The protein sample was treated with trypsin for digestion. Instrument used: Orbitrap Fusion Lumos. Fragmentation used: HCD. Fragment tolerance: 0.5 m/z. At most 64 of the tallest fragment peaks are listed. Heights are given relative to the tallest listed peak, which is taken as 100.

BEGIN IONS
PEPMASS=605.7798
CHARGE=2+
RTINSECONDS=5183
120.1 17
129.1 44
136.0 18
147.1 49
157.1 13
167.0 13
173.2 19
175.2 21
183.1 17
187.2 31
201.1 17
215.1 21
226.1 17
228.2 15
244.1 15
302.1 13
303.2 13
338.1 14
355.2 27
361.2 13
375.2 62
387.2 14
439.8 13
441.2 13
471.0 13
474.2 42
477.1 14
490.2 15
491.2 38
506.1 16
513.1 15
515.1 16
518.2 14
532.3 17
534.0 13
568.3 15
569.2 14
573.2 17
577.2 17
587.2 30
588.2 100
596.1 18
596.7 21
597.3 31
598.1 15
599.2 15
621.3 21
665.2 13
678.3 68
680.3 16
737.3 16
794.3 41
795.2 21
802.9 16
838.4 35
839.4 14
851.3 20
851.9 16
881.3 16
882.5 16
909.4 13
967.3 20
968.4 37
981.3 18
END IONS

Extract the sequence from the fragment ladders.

The precursor sits at m/z 605.7798 with charge 2+, so the neutral mass is 1209.545 Da.

Stepping through the y ions from the C-terminus, beginning from water plus a proton (19.018):
y1 175.2: +156.2 = R
y3 375.2: +200.0 = a gap (could be A + E, or L/I + S, or T + V, in either order)
y4 474.2: +99.0 = V
y5 621.3: +147.1 = F
y6 678.3: +57.0 = G
y7 838.4: +160.1 = C(+57.02)
y8 967.3: +128.9 = E
From the end of the y ladder to the whole peptide (MH+): 243.3 = a gap (could be D + K/Q, or E + N, or G + W, or R + S, in either order)

We read the b series from the N-terminus, starting from a proton (1.007):
b2 244.1: +243.1 = a gap (could be D + K/Q, or E + N, or G + W, or R + S, in either order)
b(n) 737.3: +493.2 = an open gap

These steps get as far as [243.1]EC(+57.02)GFV[200.0]R, leaving the gaps open.

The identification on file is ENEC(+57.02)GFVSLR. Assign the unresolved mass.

- EN: calculated 243.086, observed 243.1
- SL: calculated 200.116, observed 200.0
The peptide's calculated mass is 1209.545 Da.

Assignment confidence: 99%
Labelled peaks: immonium F at 120.1, y1-H2O+ at 157.1, y1+ at 175.2, b2-H2O+ at 226.1, b2+ at 244.1, y3+ at 375.2, y4+ at 474.2, b4-H2O+ at 515.1, b5-NH3+ at 573.2, prec-H2O++ at 597.3, y5+ at 621.3, y6+ at 678.3, b6+ at 737.3, y7+ at 838.4, y7+ M+1 at 839.4, y8+ at 967.3